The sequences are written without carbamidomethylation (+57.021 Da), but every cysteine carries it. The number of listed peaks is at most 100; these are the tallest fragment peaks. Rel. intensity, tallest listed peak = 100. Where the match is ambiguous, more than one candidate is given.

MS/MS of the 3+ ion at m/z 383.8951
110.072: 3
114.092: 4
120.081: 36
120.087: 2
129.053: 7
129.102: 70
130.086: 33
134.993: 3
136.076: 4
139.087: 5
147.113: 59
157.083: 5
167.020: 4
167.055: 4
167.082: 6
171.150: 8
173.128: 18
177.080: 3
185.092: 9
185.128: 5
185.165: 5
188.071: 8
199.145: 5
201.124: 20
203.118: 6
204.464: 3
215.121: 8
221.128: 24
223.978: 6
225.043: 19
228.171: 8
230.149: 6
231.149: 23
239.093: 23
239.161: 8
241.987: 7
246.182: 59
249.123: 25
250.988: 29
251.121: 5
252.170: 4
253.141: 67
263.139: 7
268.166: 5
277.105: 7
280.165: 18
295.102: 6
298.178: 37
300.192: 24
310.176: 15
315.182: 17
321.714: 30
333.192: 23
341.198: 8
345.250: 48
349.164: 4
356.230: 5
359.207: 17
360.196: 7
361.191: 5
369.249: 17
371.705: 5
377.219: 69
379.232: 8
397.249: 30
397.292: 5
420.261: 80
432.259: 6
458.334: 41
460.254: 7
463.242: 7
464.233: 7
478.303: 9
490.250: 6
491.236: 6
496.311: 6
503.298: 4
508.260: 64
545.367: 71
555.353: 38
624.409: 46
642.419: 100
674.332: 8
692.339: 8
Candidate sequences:
1. KTFMPSLVVK (confidence 99%)
Mods: none; Molecular formula: C54H92N12O13S; Mass error: +0.6 ppm; Share of listed intensity explained: 63%; Bonds covered: 9 of 9; Source protein: Uncharacterized protein C8orf58 (C8orf58, Q8NAV2); Position in protein: 346-355; Observed mass: 1148.663 Da; Order not fixed by the main ion series: none
Peak annotations:
ion	m/z
immonium F	120.081
y1-H2O+	129.102
y1-NH3+	130.086
y1+	147.113
int. PS-H2O	167.082
int. VV-CO	171.150
y3++	173.128
int. PS	185.092
int. VV	199.145
int. SL	201.124
int. TF-CO	221.128
y2-H2O+	228.171
b2+	230.149
y2+	246.182
int. TF	249.123
int. PSL-H2O	280.165
int. PSL	298.178
int. SLV	300.192
y6++	321.714
y9+++	341.198
y3+	345.250
b3-H2O+	359.207
b3-NH3+	360.196
b3+	377.219
y4+	458.334
b4-H2O+	490.250
b4-NH3+	491.236
int. PSLVV	496.311
b4+	508.260
y5+	545.367
y6-H2O+	624.409
y6+	642.419
b6-H2O+	674.332
b6+	692.339

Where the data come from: Sample: Homo sapiens. enzyme=trypsin. Note that fragmentation was by HCD.